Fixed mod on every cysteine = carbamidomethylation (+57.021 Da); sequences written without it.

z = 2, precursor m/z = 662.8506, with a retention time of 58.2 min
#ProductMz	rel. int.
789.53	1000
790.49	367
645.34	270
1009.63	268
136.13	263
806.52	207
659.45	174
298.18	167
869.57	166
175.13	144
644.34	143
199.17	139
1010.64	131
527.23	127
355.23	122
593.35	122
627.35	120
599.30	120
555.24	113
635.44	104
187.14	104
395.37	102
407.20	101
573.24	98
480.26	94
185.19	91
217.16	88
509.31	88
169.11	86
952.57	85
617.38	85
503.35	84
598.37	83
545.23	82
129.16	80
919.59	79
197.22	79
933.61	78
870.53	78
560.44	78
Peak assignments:
* 136.13 = Y immonium
* 175.13 = y(1)
* 199.17 = b(2)-H2O
* 217.16 = b(2)
* 298.18 = b(3)-H2O
* 355.23 = b(4)-H2O
* 395.37 = y(7)²⁺
* 480.26 = y(4)
* 593.35 = y(5)
* 598.37 = y(11)²⁺
* 789.53 = y(7)
* 790.49 = y(7) iso1
* 952.57 = y(8)
* 1009.63 = y(9)
* 1010.64 = y(9) iso1
Interpretation: ESVGYPVLSAFR
ID confidence: 0.99
Chemical formula: C61H93N15O18
Theoretical neutral mass: 1323.6823 Da
Precursor error: +3.3 ppm
Cleavages seen: 8 of 11
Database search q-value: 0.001
Protein's organism: Trypanosoma brucei
Observed mass: 1323.687 Da
Stretches of unproven order: P6-V7, S9-F11

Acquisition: The biological source of the sample is Trypanosoma brucei. Recorded for this sample: strain: procyclic form 29-13; material: mitochondrial extract; extract: streptavidin pulldown of biotinylated proteins; genotype: RESC6-TurboID, RESC14 RNAi. The proteins underwent trypsin digestion. The instrument in this experiment was Orbitrap Fusion Lumos; ions were fragmented by HCD. Fragment masses are of low resolution, good to about 0.5 m/z.